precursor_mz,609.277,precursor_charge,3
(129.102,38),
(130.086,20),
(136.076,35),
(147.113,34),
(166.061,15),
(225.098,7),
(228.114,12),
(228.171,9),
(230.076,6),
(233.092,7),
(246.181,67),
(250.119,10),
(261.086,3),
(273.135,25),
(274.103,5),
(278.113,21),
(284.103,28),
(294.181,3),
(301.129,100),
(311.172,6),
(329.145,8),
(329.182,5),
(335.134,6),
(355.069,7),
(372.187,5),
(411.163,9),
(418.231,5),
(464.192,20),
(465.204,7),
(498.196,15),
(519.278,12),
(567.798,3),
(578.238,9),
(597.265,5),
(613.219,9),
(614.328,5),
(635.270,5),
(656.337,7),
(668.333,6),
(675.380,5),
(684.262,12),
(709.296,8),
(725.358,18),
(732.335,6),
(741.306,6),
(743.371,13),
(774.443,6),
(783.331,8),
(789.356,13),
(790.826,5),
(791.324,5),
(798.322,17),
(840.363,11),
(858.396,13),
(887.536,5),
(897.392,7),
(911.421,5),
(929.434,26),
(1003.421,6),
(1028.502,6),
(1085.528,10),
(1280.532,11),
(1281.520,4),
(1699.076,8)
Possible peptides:
#1 YHYNYGVADSHTGDVK | near certain, 99%
Formula: C81H112N22O27
Bond coverage: 13 of 15
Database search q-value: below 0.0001
From protein: Cuticular protein 62Bc, isoform A (Cpr62Bc, Q9W077)
Protein's organism: Drosophila melanogaster
Order not fixed by the main ion series: Y1-H2, G13-D14
Peaks accounted for: 129.102 is y1-H2O, 130.086 is y1-NH3, 136.076 is imm(Y), 147.113 is y1, 225.098 is internal-SH, 228.171 is y2-H2O, 246.181 is y2, 250.119 is internal-YN-CO, 273.135 is a2, 274.103 is internal-ADS, 278.113 is internal-YN, 301.129 is b2, 335.134 is internal-NYG, 372.187 is y7^2, 411.163 is internal-ADSH, 418.231 is y4, 464.192 is b3, 498.196 is internal-YNYG, 519.278 is y5, 578.238 is b4, 656.337 is y6, 725.358 is y7-H2O, 741.306 is b5, 743.371 is y7, 790.826 is b14^2, 791.324 is b14^2 13C, 798.322 is b6, 840.363 is b15^2, 858.396 is y8, 897.392 is b7, 911.421 is y9-H2O, 929.434 is y9, 1028.502 is y10, 1085.528 is y11

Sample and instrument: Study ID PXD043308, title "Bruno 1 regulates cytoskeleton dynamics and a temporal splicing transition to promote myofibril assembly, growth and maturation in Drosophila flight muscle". The sample derives from Drosophila melanogaster. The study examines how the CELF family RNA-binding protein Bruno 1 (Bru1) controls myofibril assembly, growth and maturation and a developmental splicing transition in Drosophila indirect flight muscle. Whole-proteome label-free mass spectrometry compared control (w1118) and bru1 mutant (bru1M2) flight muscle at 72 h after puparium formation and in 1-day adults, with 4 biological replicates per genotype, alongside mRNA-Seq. Experimental condition: material: flight muscle. Protease: trypsin. MS/MS on Q Exactive HF, fragmentation by HCD.